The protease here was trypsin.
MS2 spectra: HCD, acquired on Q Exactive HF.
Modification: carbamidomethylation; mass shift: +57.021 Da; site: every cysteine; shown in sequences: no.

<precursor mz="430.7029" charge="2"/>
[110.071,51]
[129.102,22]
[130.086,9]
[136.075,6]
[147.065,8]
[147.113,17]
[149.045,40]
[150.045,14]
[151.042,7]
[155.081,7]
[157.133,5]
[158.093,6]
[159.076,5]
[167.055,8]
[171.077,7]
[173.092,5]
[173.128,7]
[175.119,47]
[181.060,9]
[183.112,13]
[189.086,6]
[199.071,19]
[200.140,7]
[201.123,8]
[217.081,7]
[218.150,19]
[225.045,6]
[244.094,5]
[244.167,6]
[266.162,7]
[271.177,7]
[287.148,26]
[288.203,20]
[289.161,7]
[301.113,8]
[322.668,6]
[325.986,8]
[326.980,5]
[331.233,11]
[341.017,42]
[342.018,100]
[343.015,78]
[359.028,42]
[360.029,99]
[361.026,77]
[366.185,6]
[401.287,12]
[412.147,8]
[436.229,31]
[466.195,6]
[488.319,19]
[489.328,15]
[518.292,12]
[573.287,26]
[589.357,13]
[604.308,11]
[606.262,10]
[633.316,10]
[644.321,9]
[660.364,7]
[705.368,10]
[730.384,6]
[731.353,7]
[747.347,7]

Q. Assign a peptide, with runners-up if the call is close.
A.
1) [Acetyl]-SSAHFNR (99%)

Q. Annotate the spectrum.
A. 110.071 is H immonium, 158.093 is y1-NH3, 175.119 is y1, 189.086 is a2, 199.071 is b2-H2O, 217.081 is b2, 287.148 is y4 2+, 289.161 is y2, 322.668 is y5 2+, 366.185 is y6 2+, 436.229 is y3, 573.287 is y4, 644.321 is y5, 731.353 is y6

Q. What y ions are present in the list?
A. y1, y2, y3, y4, y5 and y6.

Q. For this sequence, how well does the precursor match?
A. Since the calculated m/z is 430.7041, the error works out to -2.8 ppm.

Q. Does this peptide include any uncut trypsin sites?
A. No, none.

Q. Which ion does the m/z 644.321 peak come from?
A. The ion at m/z 644.321 is y5, corresponding to the last 5 residues (AHFNR), charge 1+.